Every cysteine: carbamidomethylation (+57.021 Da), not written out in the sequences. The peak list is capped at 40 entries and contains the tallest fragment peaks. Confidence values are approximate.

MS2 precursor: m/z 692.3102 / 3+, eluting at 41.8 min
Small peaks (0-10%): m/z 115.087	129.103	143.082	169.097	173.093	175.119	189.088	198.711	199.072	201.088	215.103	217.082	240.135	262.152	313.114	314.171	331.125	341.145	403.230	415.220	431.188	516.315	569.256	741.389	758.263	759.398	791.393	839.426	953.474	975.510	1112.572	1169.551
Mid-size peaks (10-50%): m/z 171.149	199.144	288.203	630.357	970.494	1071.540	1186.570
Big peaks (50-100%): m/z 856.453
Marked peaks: 791.393 is y7; 975.510 is y9; 1112.572 is y10; 143.082 is b2; 129.103 is y1-H2O; 115.087 is a2
Best candidate: AAAEACEMEHAISQETAQK (uncertain)
Observed mass: 2073.909 Da
Likely also present: VVDTNPENIDIR, 2+, precursor 692.86. Ions: 175.119 is y1; 199.144 is b2; 288.203 is y2; 314.171 is b3; 403.230 is y3; 415.220 is b4; 516.315 is y4; 630.357 is y5; 759.398 is y6; 856.453 is y7; 970.494 is y8; 1071.540 is y9; 1186.570 is y10

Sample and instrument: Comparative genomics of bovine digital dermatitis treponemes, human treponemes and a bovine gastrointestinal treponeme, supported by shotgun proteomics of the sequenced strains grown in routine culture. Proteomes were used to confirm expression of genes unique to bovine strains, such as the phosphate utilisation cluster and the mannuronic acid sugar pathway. Sample details: organism: Treponema phagedenis; material: cell pellet. Digestion enzyme: trypsin. The measurements were made on Q Exactive.